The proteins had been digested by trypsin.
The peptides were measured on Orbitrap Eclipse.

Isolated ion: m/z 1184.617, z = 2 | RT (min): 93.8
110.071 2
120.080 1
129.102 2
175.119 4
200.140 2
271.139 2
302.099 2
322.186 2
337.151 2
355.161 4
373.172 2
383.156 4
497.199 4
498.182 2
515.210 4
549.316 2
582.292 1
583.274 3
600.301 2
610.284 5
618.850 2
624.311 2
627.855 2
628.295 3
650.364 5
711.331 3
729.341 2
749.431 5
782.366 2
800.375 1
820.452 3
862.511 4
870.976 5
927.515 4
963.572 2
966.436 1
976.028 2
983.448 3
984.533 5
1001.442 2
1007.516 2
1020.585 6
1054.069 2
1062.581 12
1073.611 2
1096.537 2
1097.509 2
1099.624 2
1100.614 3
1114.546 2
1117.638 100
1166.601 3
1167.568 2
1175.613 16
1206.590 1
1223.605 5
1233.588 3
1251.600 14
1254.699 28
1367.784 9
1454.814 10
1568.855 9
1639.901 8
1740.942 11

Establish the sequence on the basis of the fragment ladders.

Precursor at m/z 1184.617 and 2+, hence neutral mass 2367.219 Da.

With water plus a proton (19.018) as the starting point, the y ladder from the C-terminus reads:
y1 175.119: +156.101 = R
y2 322.186: +147.067 = F
y4 549.316: +227.130 = a gap consistent with A + R, or L/I + N, or Q + V
y5 650.364: +101.048 = T
y6 749.431: +99.067 = V
y7 862.511: +113.080 = L/I
y8 963.572: +101.061 = T
y9 1020.585: +57.013 = G
y10 1117.638: +97.053 = P
y11 1254.699: +137.061 = H
y12 1367.784: +113.085 = L/I
y13 1454.814: +87.030 = S
y14 1568.855: +114.041 = N
y15 1639.901: +71.046 = A
y16 1740.942: +101.041 = T
From the final y ion to the whole peptide (MH+): 627.28 = a stretch that the mass alone does not identify

The b series is read from the N-terminus and starts from a proton (1.007):
b 302.099: +301.092 = a gap consistent with D + W
b 515.210: +213.111 = a gap consistent with G + R, or N + V
b 628.295: +113.085 = L/I
b 729.341: +101.046 = T
b 800.375: +71.034 = A
b 1001.442: +201.067 = a gap consistent with N + S
b 1251.600: +250.158 = a gap consistent with H + L/I

That gives [gap 301.092][gap 213.111]LTANSLHPGTLVT[gap 227.130]FR; these steps do not settle the rest. Leu and Ile weigh the same, so both are written L.

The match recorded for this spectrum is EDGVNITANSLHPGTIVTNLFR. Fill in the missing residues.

301.092: EDG, 301.091 by calculation
213.111: VN, 213.111 by calculation
227.130: NL, 227.127 by calculation
The whole peptide comes to 2367.218 Da, against 2367.219 measured.

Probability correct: 99%
Ion assignments:
  175.12 y_1
  322.19 y_2
  549.32 y_4
  650.36 y_5
  749.43 y_6
  862.51 y_7
  963.57 y_8
  1020.59 y_9
  1117.64 y_10
  1254.70 y_11
  627.86 y_11²⁺
  1367.78 y_12
  1454.81 y_13
  1568.86 y_14
  1639.90 y_15
  820.45 y_15²⁺
  1740.94 y_16
  870.98 y_16²⁺
  927.52 y_17²⁺
  984.53 y_18²⁺
  1062.58 y_20²⁺
  302.10 b_3
  515.21 b_5
  628.30 b_6
  729.34 b_7
  800.38 b_8
  1001.44 b_10
  1114.55 b_11
  1251.60 b_12
  1099.62 y_10-H2O
  1100.61 y_10-NH3
  618.85 y_11-H2O²⁺
  976.03 y_18-NH3²⁺
  1054.07 y_20-NH3²⁺
  383.16 b_4-H2O
  497.20 b_5-H2O
  498.18 b_5-NH3
  610.28 b_6-H2O
  711.33 b_7-H2O
  782.37 b_8-H2O
  983.45 b_10-H2O
  1096.54 b_11-H2O
  1097.51 b_11-NH3
  1233.59 b_12-H2O
  600.30 a_6
  1223.61 a_12
  1175.61 p-H2O²⁺
  271.14 GVN internal
  110.07 imm H
  120.08 imm F